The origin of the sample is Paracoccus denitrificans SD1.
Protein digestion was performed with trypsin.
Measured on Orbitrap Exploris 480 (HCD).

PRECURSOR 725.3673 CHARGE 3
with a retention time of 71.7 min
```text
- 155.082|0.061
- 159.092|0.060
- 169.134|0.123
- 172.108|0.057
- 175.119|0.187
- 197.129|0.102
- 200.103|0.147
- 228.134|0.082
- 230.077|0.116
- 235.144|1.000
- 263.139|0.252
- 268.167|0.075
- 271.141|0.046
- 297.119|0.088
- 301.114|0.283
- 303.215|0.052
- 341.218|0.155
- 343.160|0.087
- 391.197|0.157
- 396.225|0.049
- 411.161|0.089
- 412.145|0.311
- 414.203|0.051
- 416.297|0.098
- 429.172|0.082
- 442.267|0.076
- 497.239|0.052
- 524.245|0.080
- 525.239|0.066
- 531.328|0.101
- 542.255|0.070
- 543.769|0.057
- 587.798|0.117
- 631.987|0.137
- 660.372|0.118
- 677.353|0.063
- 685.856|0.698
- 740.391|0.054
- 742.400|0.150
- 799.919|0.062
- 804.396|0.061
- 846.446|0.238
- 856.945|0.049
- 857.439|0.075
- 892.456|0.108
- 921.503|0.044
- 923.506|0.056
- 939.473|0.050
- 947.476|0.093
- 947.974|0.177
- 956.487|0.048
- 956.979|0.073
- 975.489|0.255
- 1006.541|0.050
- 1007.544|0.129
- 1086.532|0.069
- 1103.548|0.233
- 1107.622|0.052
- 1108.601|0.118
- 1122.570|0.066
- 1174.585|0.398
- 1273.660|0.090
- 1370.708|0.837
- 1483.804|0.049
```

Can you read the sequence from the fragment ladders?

At charge 3+, a precursor m/z of 725.3673 gives a neutral mass of 2173.080 Da.

With water plus a proton (19.018) as the starting point, the y ladder from the C-terminus reads:
y1 175.119: +156.101 = R
y2 303.215: +128.096 = K
y3 416.297: +113.082 = L/I
y4 531.328: +115.031 = D
y5 660.372: +129.044 = E
y6 846.446: +186.074 = W
y7 975.489: +129.043 = E
y8 1103.548: +128.059 = Q
y9 1174.585: +71.037 = A
y10 1273.660: +99.075 = V
y11 1370.708: +97.048 = P
y12 1483.804: +113.096 = L/I
Subtracting the last y ion from MH+: 690.28 = a stretch of undetermined residues

For the b series, read from the N-terminus and start from a proton (1.007):
b2 263.139: +262.132 = a gap that fits V + Y (order open)
b3 391.197: +128.058 = Q
b? 804.396: +413.199 = a stretch of undetermined residues

Given the precursor mass, the b ion at 391.197 and the y ion at 1483.804 break bonds that are 300.09 apart: a stretch of undetermined residues

What the steps support is {262.132}Q{300.09}LPVAQEWEDLKR; they leave the rest open. L is written for L/I.

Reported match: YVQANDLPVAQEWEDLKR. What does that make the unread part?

262.132 Da is YV, whose residues add up to 262.132.
300.09 Da is AND, whose residues add up to 300.107.
Its calculated mass is 2173.080 Da, and the precursor gives 2173.080.

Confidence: near certain, 99%
Peak labels:
- y_1, 175.119
- y_2, 303.215
- y_3, 416.297
- y_4, 531.328
- y_5, 660.372
- y_6, 846.446
- y_7, 975.489
- y_8, 1103.548
- y_9, 1174.585
- y_9++, 587.798
- y_10, 1273.660
- y_11, 1370.708
- y_11++, 685.856
- y_12, 1483.804
- y_12++, 742.400
- y_13++, 799.919
- y_14++, 856.945
- y_15++, 892.456
- y_16++, 956.487
- b_2, 263.139
- b_3, 391.197
- b_7, 804.396
- y_8-NH3, 1086.532
- y_8-NH3++, 543.769
- y_11-NH3++, 677.353
- y_16-H2O++, 947.476
- y_16-NH3++, 947.974
- a_2, 235.144
- internal PV-CO, 169.134
- internal QA-CO, 172.108
- internal PV, 197.129
- internal QA, 200.103
- internal VQ, 228.134
- internal ND, 230.077
- internal PVA, 268.167
- internal AND, 301.114
- internal NDL, 343.160
- internal PVAQ, 396.225
- internal QAND, 429.172
- imm W, 159.092
- y_14++ isotope, 857.439